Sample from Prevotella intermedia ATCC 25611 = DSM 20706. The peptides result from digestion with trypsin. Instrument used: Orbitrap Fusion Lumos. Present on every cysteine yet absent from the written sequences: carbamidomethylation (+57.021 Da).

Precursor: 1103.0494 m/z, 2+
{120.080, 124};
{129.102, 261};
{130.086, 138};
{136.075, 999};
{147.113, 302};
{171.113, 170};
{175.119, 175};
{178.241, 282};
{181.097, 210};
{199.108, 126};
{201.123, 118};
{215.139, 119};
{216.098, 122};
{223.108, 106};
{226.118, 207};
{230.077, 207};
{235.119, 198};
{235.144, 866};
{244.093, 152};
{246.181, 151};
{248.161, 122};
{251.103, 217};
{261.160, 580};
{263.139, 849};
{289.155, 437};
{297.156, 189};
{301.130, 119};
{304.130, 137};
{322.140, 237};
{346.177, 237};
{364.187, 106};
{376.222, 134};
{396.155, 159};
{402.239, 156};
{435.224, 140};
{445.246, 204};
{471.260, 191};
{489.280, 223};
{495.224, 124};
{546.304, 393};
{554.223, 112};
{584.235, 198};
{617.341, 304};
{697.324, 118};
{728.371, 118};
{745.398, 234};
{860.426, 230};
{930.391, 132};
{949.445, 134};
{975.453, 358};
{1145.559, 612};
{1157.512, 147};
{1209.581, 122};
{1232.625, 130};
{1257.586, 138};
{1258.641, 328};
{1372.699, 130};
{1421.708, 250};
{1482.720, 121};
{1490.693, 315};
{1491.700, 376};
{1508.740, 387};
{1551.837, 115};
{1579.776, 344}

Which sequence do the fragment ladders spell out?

A neutral mass of 2204.084 Da follows from the precursor at m/z 1103.0494 with charge 2+.

The y-ion series, read from the C-terminus, with a start of 19.018 (water plus a proton):
y1 147.113: +128.095 = K
y2 246.181: +99.068 = V
y4 489.280: +243.099 = tentatively D + Q, or E + N, or G + W, order unknown
y5 546.304: +57.024 = G
y6 617.341: +71.037 = A
y7 745.398: +128.057 = Q
y8 860.426: +115.028 = D
y9 975.453: +115.027 = D
y? 1145.559: +170.106 = tentatively A + V, or G + L/I, order unknown
y? 1258.641: +113.082 = L/I
y? 1421.708: +163.067 = Y
y? 1508.740: +87.032 = S
y? 1579.776: +71.036 = A
Remainder from the last y ion to MH+: 625.32 = an unresolved gap

Start at 1.007 (a proton) and follow the b series from the N-terminus:
b2 263.139: +262.132 = tentatively V + Y, order unknown
b3 376.222: +113.083 = L/I

Given the precursor mass, the b ion at 376.222 and the y ion at 1579.776 break bonds that are 250.10 apart: tentatively S + Y, order unknown

Putting the steps together: {262.132}L{250.10}ASYL{170.106}DDQAG{243.099}VK. This is not a full sequence. L stands for leucine or isoleucine, which have the same mass.

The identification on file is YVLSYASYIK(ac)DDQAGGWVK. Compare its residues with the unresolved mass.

262.132 Da is YV, whose residues add up to 262.132.
250.10 Da is SY, whose residues add up to 250.095.
170.106 Da is K(ac), whose residues add up to 170.106.
243.099 Da is GW, whose residues add up to 243.101.
Its calculated mass is 2204.079 Da, and the precursor gives 2204.084.

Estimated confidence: probable
Fragment matches: 129.102 y1-H2O | 130.086 y1-NH3 | 136.075 immonium Y | 147.113 y1 | 201.123 int. LS | 216.098 int. DQ-CO | 223.108 int. SY-CO | 235.144 a2 | 244.093 int. DQ | 246.181 y2 | 251.103 int. SY | 263.139 b2 | 301.130 int. GGW | 304.130 int. SYA-H2O | 322.140 int. SYA | 346.177 int. LSY-H2O | 364.187 int. LSY | 376.222 b3 | 435.224 int. LSYA | 445.246 b4-H2O | 489.280 y4 | 546.304 y5 | 617.341 y6 | 728.371 y7-NH3 | 745.398 y7 | 860.426 y8 | 975.453 y9 | 1145.559 y10 | 1258.641 y11 | 1421.708 y12 | 1491.700 y13-NH3 | 1508.740 y13 | 1579.776 y14